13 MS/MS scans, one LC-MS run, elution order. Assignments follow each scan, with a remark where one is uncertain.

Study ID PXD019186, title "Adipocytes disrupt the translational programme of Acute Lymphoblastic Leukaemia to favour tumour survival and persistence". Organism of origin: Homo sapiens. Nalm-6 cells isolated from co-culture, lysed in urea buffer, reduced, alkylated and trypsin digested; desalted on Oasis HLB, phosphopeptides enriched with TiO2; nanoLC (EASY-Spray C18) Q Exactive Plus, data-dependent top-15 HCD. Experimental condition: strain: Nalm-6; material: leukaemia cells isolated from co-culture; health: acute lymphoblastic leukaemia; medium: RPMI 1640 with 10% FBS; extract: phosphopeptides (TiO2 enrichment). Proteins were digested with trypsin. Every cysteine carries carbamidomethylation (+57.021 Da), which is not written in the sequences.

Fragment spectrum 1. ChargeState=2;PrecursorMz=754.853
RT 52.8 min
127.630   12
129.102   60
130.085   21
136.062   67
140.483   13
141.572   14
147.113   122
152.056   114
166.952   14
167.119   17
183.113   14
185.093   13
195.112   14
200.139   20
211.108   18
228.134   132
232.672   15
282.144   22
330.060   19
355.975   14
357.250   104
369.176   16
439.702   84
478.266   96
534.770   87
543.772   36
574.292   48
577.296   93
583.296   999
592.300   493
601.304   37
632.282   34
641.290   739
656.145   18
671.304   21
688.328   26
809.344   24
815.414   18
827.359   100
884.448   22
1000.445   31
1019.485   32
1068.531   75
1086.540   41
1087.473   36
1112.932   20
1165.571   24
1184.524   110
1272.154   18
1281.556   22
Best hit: INPPSSGGTSSS(ph)PIK
Estimated confidence: uncertain
Competing matches: INPPSSGGTSS(ph)SPIK [outside chance]; INPPSSGGTS(ph)SSPIK [outside chance]; INPPSSGGT(ph)SSSPIK [outside chance]
Protein's organism: Homo sapiens | Observed mass: 1507.691 Da
Peak identities (best match): 641.290 y13 2+, 592.300 y13-H3PO4 2+, 228.134 b2, 147.113 y1, 1184.524 y12, 357.250 y3, 129.102 y1-H2O, 1086.540 y12-H3PO4, 1087.473 y11, 543.772 y12-H3PO4 2+, 632.282 y13-H2O 2+, 1000.445 y10, 1281.556 y13, 282.144 internal-PPS, 130.085 y1-NH3, 200.139 a2, 211.108 b2-NH3, 167.119 internal-PP-CO, 369.176 internal-PPSS, 195.112 internal-PP, 185.093 internal-PS

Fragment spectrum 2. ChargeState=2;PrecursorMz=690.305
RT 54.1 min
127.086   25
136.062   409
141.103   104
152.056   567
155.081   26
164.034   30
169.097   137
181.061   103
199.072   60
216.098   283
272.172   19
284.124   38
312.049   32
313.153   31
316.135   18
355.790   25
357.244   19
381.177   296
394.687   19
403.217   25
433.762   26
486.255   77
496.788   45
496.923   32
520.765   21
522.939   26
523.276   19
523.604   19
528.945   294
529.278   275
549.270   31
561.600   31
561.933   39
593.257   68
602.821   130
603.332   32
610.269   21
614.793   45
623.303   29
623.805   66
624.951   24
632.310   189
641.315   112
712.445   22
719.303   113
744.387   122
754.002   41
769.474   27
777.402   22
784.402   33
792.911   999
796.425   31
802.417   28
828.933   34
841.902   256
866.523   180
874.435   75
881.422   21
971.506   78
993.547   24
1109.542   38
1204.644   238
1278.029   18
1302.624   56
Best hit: GPSS(ph)PPTTTAPMR
Estimated confidence: probable
Competing matches: none in contention
Elemental formula: C54H91N16O22PS | Protein's organism: Homo sapiens | Observed mass: 1378.595 Da
Peak identities: 641.315 prec-H3PO4 2+, 971.506 y9, 486.255 y9 2+, 874.435 y8, 155.081 b2, 403.217 y3, 127.086 a2, 777.402 y7, 520.765 y10-H3PO4 2+

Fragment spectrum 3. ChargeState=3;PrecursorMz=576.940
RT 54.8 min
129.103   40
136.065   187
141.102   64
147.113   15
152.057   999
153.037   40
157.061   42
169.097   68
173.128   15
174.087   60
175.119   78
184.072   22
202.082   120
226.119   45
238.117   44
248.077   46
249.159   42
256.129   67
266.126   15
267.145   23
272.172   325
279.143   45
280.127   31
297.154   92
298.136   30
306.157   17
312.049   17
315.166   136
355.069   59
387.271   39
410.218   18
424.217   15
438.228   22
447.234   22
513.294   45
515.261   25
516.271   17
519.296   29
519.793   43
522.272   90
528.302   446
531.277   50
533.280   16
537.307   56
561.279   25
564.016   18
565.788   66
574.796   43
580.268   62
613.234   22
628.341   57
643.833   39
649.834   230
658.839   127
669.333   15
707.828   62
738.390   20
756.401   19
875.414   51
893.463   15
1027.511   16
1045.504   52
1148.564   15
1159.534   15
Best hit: NSLPASPAHQLSSS(ph)PR
Estimated confidence: favoured
Competing matches: NSLPASPAHQLS(ph)SSPR [outside chance]; NSLPASPAHQLSS(ph)SPR [outside chance]
Protein's organism: Homo sapiens | Observed mass: 1727.798 Da
Peak identities (best match): 272.172 y2, 315.166 b3, 658.839 y13-H3PO4 2+, 202.082 b2, 297.154 b3-H2O, 175.119 y1, 256.129 internal-PAS, 580.268 y10 2+, 707.828 y13 2+, 174.087 a2, 628.341 y6-H3PO4, 531.277 y10-H3PO4 2+, 238.117 internal-PAS-H2O, 574.796 y11-H3PO4 2+, 298.136 b3-NH3, 561.279 internal-PASPAH, 515.261 y5-H3PO4, 447.234 y8-H3PO4 2+, 438.228 b9 2+, 184.072 b2-H2O, 613.234 y5, 756.401 y7-H3PO4, 306.157 internal-PAH, 424.217 internal-PASPA, 893.463 y8-H3PO4, 1159.534 y10

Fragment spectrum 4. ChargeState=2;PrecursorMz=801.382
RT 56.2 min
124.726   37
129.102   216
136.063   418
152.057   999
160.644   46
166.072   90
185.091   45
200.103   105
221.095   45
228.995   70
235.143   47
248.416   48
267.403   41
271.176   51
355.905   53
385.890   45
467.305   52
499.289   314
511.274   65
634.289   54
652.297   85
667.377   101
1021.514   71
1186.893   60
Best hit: AGAVPSS(ph)PSTPAPPSAK
Estimated confidence: favoured
Competing matches: AGAVPSSPST(ph)PAPPSAK [outside chance]; AGAVPSSPS(ph)TPAPPSAK [outside chance]
Protein's organism: Homo sapiens | Observed mass: 1600.749 Da
Peak identities (best match): 499.289 y5, 129.102 y1-H2O, 200.103 b3, 667.377 y7, 652.297 y13 2+, 1021.514 y11-H3PO4, 511.274 y11-H3PO4 2+

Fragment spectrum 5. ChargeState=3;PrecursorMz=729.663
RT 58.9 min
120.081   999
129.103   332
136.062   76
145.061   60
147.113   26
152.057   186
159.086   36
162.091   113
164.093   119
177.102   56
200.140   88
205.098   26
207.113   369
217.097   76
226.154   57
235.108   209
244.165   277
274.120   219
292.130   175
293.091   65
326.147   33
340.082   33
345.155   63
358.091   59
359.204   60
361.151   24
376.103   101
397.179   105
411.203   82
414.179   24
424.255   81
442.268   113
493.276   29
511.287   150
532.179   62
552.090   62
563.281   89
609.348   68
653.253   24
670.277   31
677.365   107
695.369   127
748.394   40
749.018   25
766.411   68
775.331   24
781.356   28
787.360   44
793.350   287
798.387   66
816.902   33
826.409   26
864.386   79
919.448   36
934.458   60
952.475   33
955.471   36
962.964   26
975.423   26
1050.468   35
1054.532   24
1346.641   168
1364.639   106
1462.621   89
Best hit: FSGFSAKPNNSGEAPSS(ph)PTPK
Estimated confidence: probable
Competing matches: none in contention
Elemental formula: C92H140N25O35P | Protein's organism: Homo sapiens | Observed mass: 2185.967 Da
Peak identities: 120.081 imm(F), 207.113 a2, 129.103 y1-H2O, 793.350 y7, 244.165 y2, 274.120 b3-H2O, 235.108 b2, 292.130 b3, 511.287 y5-H3PO4, 695.369 y7-H3PO4, 442.268 y4, 1364.639 y14-H3PO4, 397.179 y7 2+, 1462.621 y14, 200.140 internal-AK, 424.255 y4-H2O, 864.386 y8, 217.097 b2-H2O, 766.411 y8-H3PO4, 145.061 internal-SG, 226.154 y2-H2O, 177.102 internal-GF-CO, 952.475 y10-H3PO4, 326.147 internal-PNN, 781.356 b16-NH3 2+, 147.113 y1, 205.098 internal-GF, 975.423 y9-H2O

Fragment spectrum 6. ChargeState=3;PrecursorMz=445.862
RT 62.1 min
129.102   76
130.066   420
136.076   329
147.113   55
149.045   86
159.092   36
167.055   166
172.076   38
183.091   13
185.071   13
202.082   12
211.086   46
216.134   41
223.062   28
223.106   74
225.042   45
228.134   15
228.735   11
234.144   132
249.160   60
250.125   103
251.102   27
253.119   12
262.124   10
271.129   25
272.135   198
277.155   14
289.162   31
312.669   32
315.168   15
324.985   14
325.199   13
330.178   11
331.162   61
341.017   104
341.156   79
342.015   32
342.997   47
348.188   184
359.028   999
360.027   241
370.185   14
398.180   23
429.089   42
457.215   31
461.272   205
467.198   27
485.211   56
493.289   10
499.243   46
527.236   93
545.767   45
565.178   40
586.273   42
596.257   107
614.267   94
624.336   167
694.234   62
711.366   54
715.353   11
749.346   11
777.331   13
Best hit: RDS(ph)WSYINSK
Estimated confidence: secure
Competing matches: none in contention
Elemental formula: C55H83N16O21P | Protein's organism: Homo sapiens | Observed mass: 1334.564 Da
Peak identities: 136.076 imm(Y), 461.272 y4, 272.135 b2, 348.188 y3, 624.336 y5, 234.144 y2, 614.267 b5-H3PO4, 527.236 b4-H3PO4, 341.156 b3-H3PO4, 129.102 y1-H2O, 694.234 b5-H2O, 331.162 y3-NH3, 147.113 y1, 711.366 y6, 216.134 y2-H2O, 159.092 imm(W), 312.669 y5 2+, 315.168 internal-INS, 777.331 b6-H3PO4, 330.178 y3-H2O

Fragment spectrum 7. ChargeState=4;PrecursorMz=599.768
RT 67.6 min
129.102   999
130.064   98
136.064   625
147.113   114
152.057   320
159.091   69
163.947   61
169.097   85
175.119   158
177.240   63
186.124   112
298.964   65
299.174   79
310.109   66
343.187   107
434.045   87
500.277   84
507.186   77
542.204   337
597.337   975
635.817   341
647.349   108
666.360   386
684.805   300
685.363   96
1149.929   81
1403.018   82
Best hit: GKPPS(ph)PTPWSGSNMKS(ph)PPVER
Estimated confidence: uncertain
Competing matches: GKPPSPT(ph)PWSGSNMKS(ph)PPVER [outside chance]
Protein's organism: Homo sapiens | Observed mass: 2395.043 Da
Peak identities (best match): 597.337 y5, 666.360 y6-H3PO4, 635.817 y12-H3PO4 2+, 684.805 y12 2+, 175.119 y1, 186.124 b2, 647.349 b7-H3PO4, 169.097 b2-NH3, 299.174 y5 2+, 159.091 imm(W)

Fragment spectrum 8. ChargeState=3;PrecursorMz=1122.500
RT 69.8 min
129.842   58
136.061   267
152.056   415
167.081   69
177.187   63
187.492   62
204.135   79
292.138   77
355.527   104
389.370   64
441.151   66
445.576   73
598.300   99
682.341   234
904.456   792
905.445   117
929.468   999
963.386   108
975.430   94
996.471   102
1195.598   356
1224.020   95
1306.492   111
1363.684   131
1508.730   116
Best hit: (ac)-AAPS(ph)PSGGGGSGGGSGSGTPGPVGSPAPGHPAVSSMQGK
Estimated confidence: outside chance
Competing matches: (ac)-AAPSPSGGGGSGGGSGSGT(ph)PGPVGSPAPGHPAVSSMQGK [outside chance]; (ac)-AAPSPSGGGGSGGGSGS(ph)GTPGPVGSPAPGHPAVSSMQGK [outside chance]; (ac)-AAPSPS(ph)GGGGSGGGSGSGTPGPVGSPAPGHPAVSSMQGK [outside chance]
Observed mass: 3364.478 Da
Peak identities (best match): 929.468 y20 2+, 904.456 y9, 1195.598 y12, 682.341 y14 2+, 1363.684 y14, 598.300 y12 2+, 204.135 y2, 167.081 b2-H2O

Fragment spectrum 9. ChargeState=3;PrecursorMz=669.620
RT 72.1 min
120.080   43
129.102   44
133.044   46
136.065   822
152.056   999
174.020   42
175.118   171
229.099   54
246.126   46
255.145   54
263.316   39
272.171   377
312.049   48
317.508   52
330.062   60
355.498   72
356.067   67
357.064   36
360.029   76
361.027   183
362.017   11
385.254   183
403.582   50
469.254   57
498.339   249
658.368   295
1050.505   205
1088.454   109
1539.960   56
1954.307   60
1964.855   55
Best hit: RTQT(ph)CTEGGDYCLIPR
Estimated confidence: uncertain
Competing matches: RT(ph)QTCTEGGDYCLIPR [uncertain]; RTQTCT(ph)EGGDYCLIPR [outside chance]
Protein's organism: Homo sapiens | Observed mass: 2005.838 Da
Peak identities (best match): 272.171 y2, 658.368 y5, 498.339 y4, 1050.505 y9, 385.254 y3, 175.118 y1, 1088.454 b10-H3PO4, 469.254 b4-H3PO4, 255.145 y2-NH3, 133.044 imm(C(cam))

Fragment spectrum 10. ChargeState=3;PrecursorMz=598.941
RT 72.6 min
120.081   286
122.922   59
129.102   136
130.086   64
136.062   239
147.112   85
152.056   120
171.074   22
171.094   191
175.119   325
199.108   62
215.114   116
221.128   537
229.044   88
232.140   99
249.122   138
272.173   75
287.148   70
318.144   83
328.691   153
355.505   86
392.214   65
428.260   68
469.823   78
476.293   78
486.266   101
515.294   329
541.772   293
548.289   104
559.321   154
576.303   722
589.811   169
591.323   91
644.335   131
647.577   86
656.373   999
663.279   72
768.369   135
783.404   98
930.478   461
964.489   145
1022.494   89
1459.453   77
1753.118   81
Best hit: TPSS(ph)PLQSCTPSLSPR
Estimated confidence: uncertain
Competing matches: TPS(ph)SPLQSCTPSLSPR [outside chance]; TPSSPLQS(ph)CTPSLSPR [outside chance]; TPSSPLQSCT(ph)PSLSPR [outside chance]
Protein's organism: Homo sapiens | Observed mass: 1793.801 Da
Peak identities (best match): 656.373 y6, 175.119 y1, 559.321 y5, 328.691 y6 2+, 272.173 y2, 663.279 b6, 199.108 b2

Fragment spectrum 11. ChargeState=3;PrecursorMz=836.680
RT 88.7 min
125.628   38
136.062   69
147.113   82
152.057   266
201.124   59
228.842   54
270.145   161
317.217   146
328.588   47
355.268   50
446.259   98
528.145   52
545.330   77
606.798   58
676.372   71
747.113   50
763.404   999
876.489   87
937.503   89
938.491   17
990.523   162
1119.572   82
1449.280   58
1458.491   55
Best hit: SSLSNCNSDS(ph)EQENISMVEGLK
Estimated confidence: outside chance
Competing matches: SSLSNCNS(ph)DSEQENISMVEGLK [outside chance]; SS(ph)LSNCNSDSEQENISMVEGLK [outside chance]; S(ph)SLSNCNSDSEQENISMVEGLK [outside chance]
Observed mass: 2507.018 Da
Peak identities (best match): 763.404 y7, 990.523 y9, 270.145 b3-H2O, 317.217 y3, 446.259 y4, 876.489 y8, 1119.572 y10, 147.113 y1, 545.330 y5, 676.372 y6, 201.124 internal-SL

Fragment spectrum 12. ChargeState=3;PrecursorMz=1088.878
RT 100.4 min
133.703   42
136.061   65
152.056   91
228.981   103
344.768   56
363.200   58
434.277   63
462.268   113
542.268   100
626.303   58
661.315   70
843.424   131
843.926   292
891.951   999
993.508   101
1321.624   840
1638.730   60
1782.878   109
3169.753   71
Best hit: (pyro)-QKS(ph)PPAAVAVAVSAAAPPPAVPCAPAENAPAPAR
Estimated confidence: uncertain
Competing matches: (pyro)-QKSPPAAVAVAVS(ph)AAAPPPAVPCAPAENAPAPAR [outside chance]
Observed mass: 3263.612 Da
Peak identities (best match): 891.951 y18 2+, 1321.624 y13, 843.424 y17 2+, 462.268 internal-PPPAV, 1782.878 y18, 993.508 y10, 542.268 b11 2+, 661.315 y13 2+, 626.303 b13-H2O 2+, 363.200 internal-APPP

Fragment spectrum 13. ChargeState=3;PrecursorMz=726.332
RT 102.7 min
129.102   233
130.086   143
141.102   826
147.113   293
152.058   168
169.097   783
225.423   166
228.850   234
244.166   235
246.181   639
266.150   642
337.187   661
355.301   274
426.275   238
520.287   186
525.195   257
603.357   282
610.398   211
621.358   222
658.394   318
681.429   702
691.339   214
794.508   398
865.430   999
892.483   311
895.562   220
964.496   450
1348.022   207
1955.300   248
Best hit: APPAPGPASGGS(ph)GEVDELFDVK
Estimated confidence: uncertain
Competing matches: APPAPGPAS(ph)GGSGEVDELFDVK [uncertain]
Protein's organism: Homo sapiens | Observed mass: 2175.974 Da
Peak identities (best match): 865.430 y7, 141.102 a2, 169.097 b2, 337.187 b4, 266.150 b3, 246.181 y2, 964.496 y8, 147.113 y1, 129.102 y1-H2O, 621.358 y5, 130.086 y1-NH3